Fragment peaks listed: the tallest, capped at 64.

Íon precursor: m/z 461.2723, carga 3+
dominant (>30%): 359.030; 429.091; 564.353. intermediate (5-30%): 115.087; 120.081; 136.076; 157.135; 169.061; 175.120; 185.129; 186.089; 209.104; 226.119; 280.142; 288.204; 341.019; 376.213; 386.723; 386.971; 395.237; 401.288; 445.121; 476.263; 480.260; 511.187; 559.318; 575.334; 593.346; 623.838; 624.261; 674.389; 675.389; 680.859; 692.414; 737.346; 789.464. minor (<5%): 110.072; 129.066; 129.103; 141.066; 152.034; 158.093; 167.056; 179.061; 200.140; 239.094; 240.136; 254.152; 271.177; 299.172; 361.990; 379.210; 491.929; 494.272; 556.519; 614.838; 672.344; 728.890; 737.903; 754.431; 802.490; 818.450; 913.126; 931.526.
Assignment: AHAVTLPQYLIR [0.99]
PTMs: none; Formula: C64H104N18O16; Calculated mass: 1380.7878 Da; Share of listed intensity explained: 38%; Backbone bonds with an ion: 10 of 11; From protein: Protein tyrosine phosphatase domain-containing protein 1 (PTPDC1, A2A3K4); Precursor neutral mass: 1380.795 Da; Order not fixed by the main ion series: A1-H2
What each peak is:
- 564.353: y4
- 692.414: y5
- 593.346: b6
- 175.120: y1
- 789.464: y6
- 575.334: b6-H2O
- 675.389: y5-NH3
- 401.288: y3
- 395.237: y6++
- 209.104: b2
- 480.260: b5
- 280.142: b3
- 136.076: imm. Y
- 386.723: y6-NH3++
- 288.204: y2
- 379.210: b4
- 271.177: y2-NH3
- 110.072: imm. H
- 818.450: b8
- 158.093: y1-NH3

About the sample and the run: The sample comes from Homo sapiens. Enzymatic digestion was performed using trypsin. Precursors were fragmented using HCD.